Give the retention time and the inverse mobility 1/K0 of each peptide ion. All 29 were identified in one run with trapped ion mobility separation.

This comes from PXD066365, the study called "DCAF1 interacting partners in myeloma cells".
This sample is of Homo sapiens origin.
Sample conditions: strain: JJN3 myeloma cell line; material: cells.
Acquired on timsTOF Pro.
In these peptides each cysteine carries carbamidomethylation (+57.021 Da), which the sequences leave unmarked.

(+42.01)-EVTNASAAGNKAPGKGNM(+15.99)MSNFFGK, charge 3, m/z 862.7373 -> 1/K0 1.027, RT 69.9 min
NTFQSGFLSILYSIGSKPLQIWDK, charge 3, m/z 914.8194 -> 1/K0 0.991, RT 117.5 min
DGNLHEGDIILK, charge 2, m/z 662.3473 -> 1/K0 0.943, RT 57.7 min
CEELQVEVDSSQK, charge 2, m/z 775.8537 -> 1/K0 1.014, RT 111.8 min
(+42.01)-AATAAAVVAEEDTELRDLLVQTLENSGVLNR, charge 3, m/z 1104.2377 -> 1/K0 1.274, RT 119.1 min
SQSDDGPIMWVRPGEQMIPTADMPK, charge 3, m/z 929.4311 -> 1/K0 0.982, RT 96.4 min
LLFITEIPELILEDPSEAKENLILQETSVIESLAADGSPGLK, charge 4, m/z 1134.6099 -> 1/K0 1.278, RT 118.9 min
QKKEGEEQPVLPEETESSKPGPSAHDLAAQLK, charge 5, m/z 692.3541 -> 1/K0 0.951, RT 60.4 min
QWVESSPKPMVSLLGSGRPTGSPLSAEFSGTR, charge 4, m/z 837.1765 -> 1/K0 0.902, RT 92.6 min
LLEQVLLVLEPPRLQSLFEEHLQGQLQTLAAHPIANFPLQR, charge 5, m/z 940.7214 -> 1/K0 1.122, RT 115.7 min
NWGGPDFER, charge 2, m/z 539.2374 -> 1/K0 0.827, RT 59.3 min
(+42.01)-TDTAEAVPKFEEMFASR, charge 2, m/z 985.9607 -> 1/K0 1.180, RT 99.1 min
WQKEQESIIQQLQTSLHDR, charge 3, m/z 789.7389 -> 1/K0 0.986, RT 86.8 min
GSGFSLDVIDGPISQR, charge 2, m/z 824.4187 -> 1/K0 1.034, RT 93.5 min
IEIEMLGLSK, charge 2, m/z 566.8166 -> 1/K0 0.874, RT 87.7 min
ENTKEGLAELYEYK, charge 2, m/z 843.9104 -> 1/K0 1.059, RT 67.0 min
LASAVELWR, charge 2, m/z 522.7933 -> 1/K0 0.839, RT 74.4 min
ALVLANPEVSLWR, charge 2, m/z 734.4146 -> 1/K0 0.993, RT 96.5 min
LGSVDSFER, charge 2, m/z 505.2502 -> 1/K0 0.822, RT 50.1 min
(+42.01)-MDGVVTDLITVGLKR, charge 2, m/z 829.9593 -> 1/K0 1.123, RT 111.7 min
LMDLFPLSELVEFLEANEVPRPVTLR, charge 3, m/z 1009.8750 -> 1/K0 1.168, RT 118.9 min
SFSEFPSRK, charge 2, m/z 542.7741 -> 1/K0 0.851, RT 39.6 min
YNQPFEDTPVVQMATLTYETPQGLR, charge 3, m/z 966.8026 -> 1/K0 1.077, RT 105.6 min
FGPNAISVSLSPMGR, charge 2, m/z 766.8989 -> 1/K0 0.992, RT 89.1 min
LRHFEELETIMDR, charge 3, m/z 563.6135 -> 1/K0 0.814, RT 73.5 min
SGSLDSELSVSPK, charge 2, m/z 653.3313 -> 1/K0 0.939, RT 58.1 min
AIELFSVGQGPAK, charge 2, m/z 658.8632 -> 1/K0 0.953, RT 78.6 min
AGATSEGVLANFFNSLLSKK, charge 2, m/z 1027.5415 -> 1/K0 1.286, RT 109.3 min
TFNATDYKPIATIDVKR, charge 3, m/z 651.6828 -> 1/K0 0.918, RT 67.3 min